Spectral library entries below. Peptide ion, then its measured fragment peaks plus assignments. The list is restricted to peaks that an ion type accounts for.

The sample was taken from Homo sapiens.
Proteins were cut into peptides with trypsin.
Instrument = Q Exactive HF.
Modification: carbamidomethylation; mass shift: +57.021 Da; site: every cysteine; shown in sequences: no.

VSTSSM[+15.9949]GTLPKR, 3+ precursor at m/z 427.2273
mass=159.113;height=646 "a(2)",
mass=161.093;height=331 "int(ST-CO)",
mass=169.097;height=46 "b(2)-H2O",
mass=171.077;height=383 "int(ST-H2O)",
mass=175.071;height=45 "int(SS)",
mass=175.119;height=646 "y(1)",
mass=187.108;height=295 "b(2)",
mass=189.087;height=372 "int(ST)",
mass=200.638;height=55 "y(3)++",
mass=226.156;height=87 "int(PK)",
mass=377.734;height=193 "y(7)-CH4SO++",
mass=383.240;height=137 "y(3)-NH3",
mass=400.267;height=945 "y(3)",
mass=409.732;height=144 "y(7)++",
mass=421.248;height=239 "y(8)-CH4SO++",
mass=453.247;height=244 "y(8)++",
mass=464.765;height=237 "y(9)-CH4SO++",
mass=496.760;height=266 "y(9)++",
mass=513.349;height=342 "y(4)",
mass=558.806;height=58 "y(11)-CH4SO++",
mass=590.803;height=79 "y(11)++",
mass=614.402;height=272 "y(5)",
mass=653.404;height=54 "y(6)-H2O",
mass=671.420;height=1000 "y(6)",
mass=754.455;height=247 "y(7)-CH4SO",
mass=818.454;height=153 "y(7)",
mass=841.493;height=203 "y(8)-CH4SO",
mass=905.479;height=81 "y(8)",
mass=928.514;height=192 "y(9)-CH4SO",
mass=992.504;height=62 "y(9)"
Confidence in the match: 99%